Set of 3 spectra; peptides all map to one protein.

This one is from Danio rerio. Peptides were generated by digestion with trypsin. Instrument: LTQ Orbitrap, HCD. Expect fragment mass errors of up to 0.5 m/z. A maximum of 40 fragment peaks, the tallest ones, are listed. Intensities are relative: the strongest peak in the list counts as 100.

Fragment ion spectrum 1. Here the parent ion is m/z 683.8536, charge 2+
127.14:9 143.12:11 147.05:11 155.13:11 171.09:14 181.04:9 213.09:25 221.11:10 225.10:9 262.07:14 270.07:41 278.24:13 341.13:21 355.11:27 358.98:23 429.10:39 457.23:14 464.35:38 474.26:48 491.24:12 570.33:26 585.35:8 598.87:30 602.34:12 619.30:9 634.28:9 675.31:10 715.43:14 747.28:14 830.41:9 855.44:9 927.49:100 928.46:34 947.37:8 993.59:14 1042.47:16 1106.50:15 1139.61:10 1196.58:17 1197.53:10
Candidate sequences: {"VAGPDPDLQPVMK": "99%"}
Annotated peaks:
* 143.12 = a2
* 147.05 = y1
* 171.09 = b2
* 278.24 = y2
* 457.23 = y4-17
* 464.35 = y8^2
* 474.26 = y4
* 570.33 = y10^2
* 585.35 = y5-17
* 598.87 = y11^2
* 602.34 = y5
* 634.28 = b7-18 or y12^2
* 715.43 = y6
* 747.28 = b8-18
* 830.41 = y7
* 927.49 = y8
* 928.46 = y8 M+1
* 1042.47 = y9
* 1139.61 = y10
* 1196.58 = y11
* 1197.53 = y11 M+1

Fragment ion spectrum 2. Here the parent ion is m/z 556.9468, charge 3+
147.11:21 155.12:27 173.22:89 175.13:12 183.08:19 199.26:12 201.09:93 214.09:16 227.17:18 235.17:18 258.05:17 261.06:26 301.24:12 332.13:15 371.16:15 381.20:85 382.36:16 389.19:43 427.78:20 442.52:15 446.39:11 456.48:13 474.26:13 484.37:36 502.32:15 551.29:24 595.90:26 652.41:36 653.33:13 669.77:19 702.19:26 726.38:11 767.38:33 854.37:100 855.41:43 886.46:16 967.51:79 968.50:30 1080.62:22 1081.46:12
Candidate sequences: {"AEMEQILSDTGLPHK": "99%"}
Annotated peaks:
* 147.11 = y1
* 173.22 = a2
* 183.08 = b2-18
* 201.09 = b2
* 332.13 = b3
* 381.20 = y3
* 382.36 = y3 M+1
* 427.78 = y8^2
* 484.37 = y9^2
* 551.29 = y5
* 595.90 = y11-18^2
* 652.41 = y6
* 653.33 = y6 M+1
* 669.77 = y12^2
* 702.19 = b6
* 767.38 = y7
* 854.37 = y8
* 855.41 = y8 M+1
* 967.51 = y9
* 968.50 = y9 M+1
* 1080.62 = y10
* 1081.46 = y10 M+1

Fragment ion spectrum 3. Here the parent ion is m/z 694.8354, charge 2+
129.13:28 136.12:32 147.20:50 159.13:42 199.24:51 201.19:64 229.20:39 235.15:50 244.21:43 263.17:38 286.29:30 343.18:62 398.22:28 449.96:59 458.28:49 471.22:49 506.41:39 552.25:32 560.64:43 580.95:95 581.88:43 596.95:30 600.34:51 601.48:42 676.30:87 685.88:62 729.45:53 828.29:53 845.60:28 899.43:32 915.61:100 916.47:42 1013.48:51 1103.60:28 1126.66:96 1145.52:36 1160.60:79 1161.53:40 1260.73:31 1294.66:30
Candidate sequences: {"DLGGMWEEARPK": "99%"}
Annotated peaks:
* 129.13 = y1-18
* 147.20 = y1
* 159.13 = W immonium
* 201.19 = a2
* 229.20 = b2
* 244.21 = y2
* 286.29 = b3
* 343.18 = b4
* 458.28 = y7^2
* 471.22 = y4
* 552.25 = y9^2
* 580.95 = y10^2
* 600.34 = y5
* 685.88 = p-18^2
* 729.45 = y6
* 915.61 = y7
* 916.47 = y7 M+1
* 1103.60 = y9
* 1145.52 = b10
* 1160.60 = y10
* 1161.53 = y10 M+1

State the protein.
P-type phospholipid transporter (abca1b, E7F2Y6).